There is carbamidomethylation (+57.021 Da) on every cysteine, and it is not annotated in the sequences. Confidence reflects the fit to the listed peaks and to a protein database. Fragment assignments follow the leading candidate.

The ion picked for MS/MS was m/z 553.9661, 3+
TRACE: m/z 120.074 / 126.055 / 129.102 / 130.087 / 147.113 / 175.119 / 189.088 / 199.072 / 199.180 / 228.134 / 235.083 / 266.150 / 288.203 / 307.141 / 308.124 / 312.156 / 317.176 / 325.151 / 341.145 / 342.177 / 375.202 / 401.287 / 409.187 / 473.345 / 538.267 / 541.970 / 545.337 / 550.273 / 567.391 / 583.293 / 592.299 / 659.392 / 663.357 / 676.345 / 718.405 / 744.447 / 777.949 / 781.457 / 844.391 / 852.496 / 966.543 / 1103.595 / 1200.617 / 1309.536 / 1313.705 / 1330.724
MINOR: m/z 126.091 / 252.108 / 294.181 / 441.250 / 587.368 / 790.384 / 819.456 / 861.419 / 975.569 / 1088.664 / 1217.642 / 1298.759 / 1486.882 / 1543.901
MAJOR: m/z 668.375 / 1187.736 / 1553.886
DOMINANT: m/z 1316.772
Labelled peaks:
147.11 → y1
294.18 → y2
441.25 → y3
668.38 → y5
781.46 → y6
852.50 → y7
966.54 → y8
1103.60 → y9
1217.64 → y10
1330.72 → y11
129.10 → y1-18
130.09 → y1-17
538.27 → y4-17
1200.62 → y10-17
1313.71 → y11-17
199.07 → b2-18
312.16 → b3-18
676.35 → b6-18
790.38 → b7-18
861.42 → b8-18
189.09 → a2
375.20 → internal-INF
409.19 → internal-NFF
Suggested sequence: ESLLNHNAIINFFK (prob. 0.99)
Elemental formula: C77H118N20O21
Explained intensity: 28%
Cleavages seen: 10 of 13
Species: Plasmodium falciparum
Neutral mass: 1658.876 Da
Order not fixed by the main ion series: E1-L3, I10-N11

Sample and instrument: The material is from Plasmodium falciparum 3D7. Sample details: strain: 3D7; material: schizont-stage parasites (saponin-lysed infected erythrocytes); treatment: vehicle (DMSO); time: 11 hours labelling, 34 to 45 hours post-invasion; medium: RPMI 1640 with Albumax II; extract: YnMyr-labelled proteins, neutravidin enriched. Digestion of the proteins employed trypsin. Recorded on Q Exactive.